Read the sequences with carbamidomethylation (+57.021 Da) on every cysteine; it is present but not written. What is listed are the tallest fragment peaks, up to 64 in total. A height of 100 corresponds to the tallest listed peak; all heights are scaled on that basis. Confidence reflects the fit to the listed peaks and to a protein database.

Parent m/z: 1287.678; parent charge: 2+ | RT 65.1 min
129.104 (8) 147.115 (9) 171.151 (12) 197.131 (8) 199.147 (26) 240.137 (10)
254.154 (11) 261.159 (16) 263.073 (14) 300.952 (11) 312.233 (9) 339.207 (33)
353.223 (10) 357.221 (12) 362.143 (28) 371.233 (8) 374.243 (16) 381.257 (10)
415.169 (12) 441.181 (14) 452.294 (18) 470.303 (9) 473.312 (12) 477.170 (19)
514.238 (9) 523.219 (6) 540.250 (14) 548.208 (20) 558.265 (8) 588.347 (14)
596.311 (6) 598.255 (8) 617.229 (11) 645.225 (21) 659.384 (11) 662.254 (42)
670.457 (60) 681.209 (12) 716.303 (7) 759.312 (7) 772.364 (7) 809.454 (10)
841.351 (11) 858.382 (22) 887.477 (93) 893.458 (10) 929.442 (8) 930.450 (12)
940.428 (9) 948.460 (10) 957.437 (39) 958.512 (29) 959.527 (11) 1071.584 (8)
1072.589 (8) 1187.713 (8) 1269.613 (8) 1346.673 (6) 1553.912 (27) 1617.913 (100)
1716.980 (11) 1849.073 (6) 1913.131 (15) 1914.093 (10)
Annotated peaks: y1 147.115 | y6 670.457 | y11 1187.713 | y15 1617.913 | y15++ 809.454 | y16 1716.980 | b2 263.073 | b3 362.143 | b4 477.170 | b5 548.208 | b6 662.254 | b7 759.312 | b8 858.382 | b9 957.437 | y1-H2O 129.104 | y12-NH3++ 659.384 | y15-CH4SO 1553.912 | b6-CH4SO 598.255 | b6-NH3 645.225 | b8-NH3 841.351 | b9-NH3 940.428 | int VV-CO 171.151 | int PV 197.131 | int VV 199.147
Peptide: M[Oxidation]DVDANPVVPADFGIM[Oxidation]SIPTLLVK 90%
Modified residues: oxidation on M1 and oxidation on M16 | Intensity explained: 49% | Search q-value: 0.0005 | Protein match: Thioredoxin (trxA, A0AAW9K564) | Protein positions: 54-77 | Taxon: Carnobacterium maltaromaticum | Observed mass: 2573.341 Da | Order taken from the database: M1-D2, P10-F13, G14-I18, P19-V23

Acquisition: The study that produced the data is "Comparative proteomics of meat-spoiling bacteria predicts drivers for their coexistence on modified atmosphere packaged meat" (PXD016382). Sample details: material: bacterial cells; medium: meat simulation medium; time: exponential growth phase. Protein cleavage by trypsin. Instrument and fragmentation method: Q Exactive HF-X, HCD.